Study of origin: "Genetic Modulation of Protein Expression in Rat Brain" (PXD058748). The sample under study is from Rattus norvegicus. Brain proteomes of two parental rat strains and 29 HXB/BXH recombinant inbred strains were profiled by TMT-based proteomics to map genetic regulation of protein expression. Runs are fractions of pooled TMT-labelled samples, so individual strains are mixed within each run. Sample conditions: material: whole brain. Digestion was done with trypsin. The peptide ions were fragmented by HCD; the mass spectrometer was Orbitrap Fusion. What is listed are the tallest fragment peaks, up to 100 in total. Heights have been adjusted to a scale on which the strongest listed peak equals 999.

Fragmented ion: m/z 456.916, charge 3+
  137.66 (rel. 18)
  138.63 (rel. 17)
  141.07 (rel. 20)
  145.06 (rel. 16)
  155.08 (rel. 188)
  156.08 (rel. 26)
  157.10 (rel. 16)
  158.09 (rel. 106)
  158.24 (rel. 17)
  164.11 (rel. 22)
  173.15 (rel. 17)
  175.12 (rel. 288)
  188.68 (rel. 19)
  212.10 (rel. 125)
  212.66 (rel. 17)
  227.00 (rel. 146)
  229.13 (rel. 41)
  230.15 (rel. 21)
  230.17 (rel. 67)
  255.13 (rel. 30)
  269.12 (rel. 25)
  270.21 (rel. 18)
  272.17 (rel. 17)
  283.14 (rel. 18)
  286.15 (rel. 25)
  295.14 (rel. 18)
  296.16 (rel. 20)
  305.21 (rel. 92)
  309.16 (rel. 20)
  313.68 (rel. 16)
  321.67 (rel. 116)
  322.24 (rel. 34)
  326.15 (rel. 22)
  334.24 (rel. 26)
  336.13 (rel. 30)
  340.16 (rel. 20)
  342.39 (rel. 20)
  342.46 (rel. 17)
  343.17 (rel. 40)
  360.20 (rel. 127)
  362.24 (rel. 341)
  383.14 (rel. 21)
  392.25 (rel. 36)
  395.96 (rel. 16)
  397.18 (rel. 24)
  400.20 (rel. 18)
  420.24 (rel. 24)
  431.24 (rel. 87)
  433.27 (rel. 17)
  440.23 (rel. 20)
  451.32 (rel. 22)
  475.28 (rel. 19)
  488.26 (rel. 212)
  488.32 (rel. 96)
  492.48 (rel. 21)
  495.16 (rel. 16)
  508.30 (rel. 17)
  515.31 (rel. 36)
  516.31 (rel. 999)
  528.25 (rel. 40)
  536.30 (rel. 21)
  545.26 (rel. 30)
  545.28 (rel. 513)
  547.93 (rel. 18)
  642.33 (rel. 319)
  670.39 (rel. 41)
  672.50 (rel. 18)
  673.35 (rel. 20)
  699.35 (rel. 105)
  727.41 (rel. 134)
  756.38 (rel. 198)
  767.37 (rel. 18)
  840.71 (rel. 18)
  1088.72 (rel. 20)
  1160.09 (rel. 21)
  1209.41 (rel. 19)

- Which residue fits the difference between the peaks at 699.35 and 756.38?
  A difference of 57.03 is observed; it matches glycine (G), residue mass 57.02.

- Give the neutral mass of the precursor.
  In daltons, 1367.726, from (m/z − 1.00728) × 3.

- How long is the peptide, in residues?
  Residues: 14.

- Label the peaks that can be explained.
  175.12 (y1) | 360.20 (y4) | 431.24 (y5) | 488.26 (y6) | 545.28 (y7) | 642.33 (y8) | 321.67 (y8++) | 699.35 (y9) | 756.38 (y10) | 362.24 (b1) | 516.31 (b3) | 670.39 (b5) | 727.41 (b6) | 158.09 (y1-NH3) | 229.13 (y2-NH3) | 286.15 (y3-NH3) | 343.17 (y4-NH3) | 528.25 (y7-NH3) | 334.24 (a1) | 488.32 (a3) | 155.08 (int. PG) | 212.10 (int. GPG) | 269.12 (int. GPGG) | 283.14 (int. PGGA) | 309.16 (int. PGPG) | 340.16 (int. PGGAG) | 397.18 (int. PGGAGG) | 305.21 (cleaved tag)

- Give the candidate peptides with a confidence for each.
  (tmtpro)-GPGPGGPGGAGGAR
Chance of being right: 0.99
Alternatives: none found

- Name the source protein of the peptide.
  Neurogranin (Nrgn, Q04940), residues 55 to 68.

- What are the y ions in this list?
  y1, y4, y5, y6, y7, y8, y9 and y10.